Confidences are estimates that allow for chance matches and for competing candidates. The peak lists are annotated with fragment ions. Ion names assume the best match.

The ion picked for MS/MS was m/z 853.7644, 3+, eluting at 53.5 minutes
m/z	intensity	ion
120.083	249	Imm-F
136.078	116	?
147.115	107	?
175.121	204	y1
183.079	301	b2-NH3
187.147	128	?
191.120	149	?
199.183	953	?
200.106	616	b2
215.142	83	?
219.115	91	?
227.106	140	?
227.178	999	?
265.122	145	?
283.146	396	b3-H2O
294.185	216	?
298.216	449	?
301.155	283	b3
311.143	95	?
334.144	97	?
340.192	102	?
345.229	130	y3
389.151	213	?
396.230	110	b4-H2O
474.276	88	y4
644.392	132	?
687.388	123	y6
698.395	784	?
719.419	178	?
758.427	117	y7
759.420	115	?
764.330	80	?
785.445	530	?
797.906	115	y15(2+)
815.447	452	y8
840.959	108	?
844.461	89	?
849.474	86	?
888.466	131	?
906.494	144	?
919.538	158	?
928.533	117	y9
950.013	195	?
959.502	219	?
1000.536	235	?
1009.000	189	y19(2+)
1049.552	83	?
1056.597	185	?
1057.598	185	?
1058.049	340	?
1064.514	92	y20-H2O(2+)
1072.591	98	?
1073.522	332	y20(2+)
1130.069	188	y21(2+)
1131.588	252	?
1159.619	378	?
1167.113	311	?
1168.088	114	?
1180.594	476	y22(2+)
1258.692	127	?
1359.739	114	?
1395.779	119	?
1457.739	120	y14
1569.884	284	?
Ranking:
  AQTIESSTFHGDLDELGANVEGLR, 99%
Elemental formula: C108H171N31O41; Precursor error: +18.2 ppm; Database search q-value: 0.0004; Neutral mass: 2558.271 Da; Residues the ladder does not order: A1-Q2, S6-F9, G11-E15, N19-V20, G22-L23

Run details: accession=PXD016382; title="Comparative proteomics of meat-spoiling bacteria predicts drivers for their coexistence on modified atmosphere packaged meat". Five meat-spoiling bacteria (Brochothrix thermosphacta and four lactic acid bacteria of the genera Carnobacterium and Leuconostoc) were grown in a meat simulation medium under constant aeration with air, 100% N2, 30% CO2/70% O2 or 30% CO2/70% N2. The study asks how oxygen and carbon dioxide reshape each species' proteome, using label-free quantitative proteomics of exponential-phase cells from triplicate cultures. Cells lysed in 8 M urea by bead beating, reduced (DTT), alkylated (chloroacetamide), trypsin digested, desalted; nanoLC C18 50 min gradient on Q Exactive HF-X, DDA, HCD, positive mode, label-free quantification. Experimental condition: material: bacterial cells; medium: meat simulation medium; time: exponential growth phase. Proteolysis was carried out with trypsin. Recorded with HCD fragmentation (instrument: Q Exactive HF-X).